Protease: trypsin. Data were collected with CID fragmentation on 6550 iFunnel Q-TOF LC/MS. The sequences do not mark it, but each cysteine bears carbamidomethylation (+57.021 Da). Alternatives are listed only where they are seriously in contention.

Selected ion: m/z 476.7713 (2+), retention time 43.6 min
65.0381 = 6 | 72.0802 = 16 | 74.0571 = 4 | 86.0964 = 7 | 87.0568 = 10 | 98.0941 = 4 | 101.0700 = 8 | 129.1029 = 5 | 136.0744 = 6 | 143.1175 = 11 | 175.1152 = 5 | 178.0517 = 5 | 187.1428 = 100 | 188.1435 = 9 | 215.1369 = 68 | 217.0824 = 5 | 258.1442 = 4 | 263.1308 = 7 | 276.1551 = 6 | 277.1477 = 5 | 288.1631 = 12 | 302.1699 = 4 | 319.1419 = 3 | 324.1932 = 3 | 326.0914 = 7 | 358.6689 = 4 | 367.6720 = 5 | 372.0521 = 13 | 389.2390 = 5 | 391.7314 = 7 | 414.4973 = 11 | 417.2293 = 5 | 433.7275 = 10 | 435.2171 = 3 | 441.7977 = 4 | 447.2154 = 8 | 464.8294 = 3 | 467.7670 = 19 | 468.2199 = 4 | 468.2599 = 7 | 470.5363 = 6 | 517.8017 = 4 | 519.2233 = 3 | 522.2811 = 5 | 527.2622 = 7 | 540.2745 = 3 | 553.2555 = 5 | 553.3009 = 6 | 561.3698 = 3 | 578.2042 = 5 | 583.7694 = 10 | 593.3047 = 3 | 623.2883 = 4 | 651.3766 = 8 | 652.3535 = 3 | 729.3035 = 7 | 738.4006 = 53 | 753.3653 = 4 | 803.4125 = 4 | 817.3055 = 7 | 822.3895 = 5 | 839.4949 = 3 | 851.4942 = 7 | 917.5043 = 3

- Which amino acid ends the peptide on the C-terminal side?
  Residue: lysine (K).

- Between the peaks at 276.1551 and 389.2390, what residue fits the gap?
  The gap equals 113.0839 and corresponds to leucine or isoleucine (L/I), which has a residue mass of 113.0841.

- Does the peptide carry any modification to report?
  No, none to report.

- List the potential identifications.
  1. TLSVYLEK (0.95)

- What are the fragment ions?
  imm. V	72.08
imm. L/I	86.10
y1-H2O	129.10
imm. Y	136.07
a2	187.14
b2	215.14
y2-H2O	258.14
y2	276.16
b3	302.17
y3	389.24
parent-H2O++	467.77
parent-NH3++	468.26
y5	651.38
y6	738.40
y7	851.49

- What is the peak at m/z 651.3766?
  Ion y5 is the peak at m/z 651.3766: the last 5 residues (VYLEK), charge 1+.

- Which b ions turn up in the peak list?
  b2 and b3.

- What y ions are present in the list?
  y2, y3, y5, y6 and y7.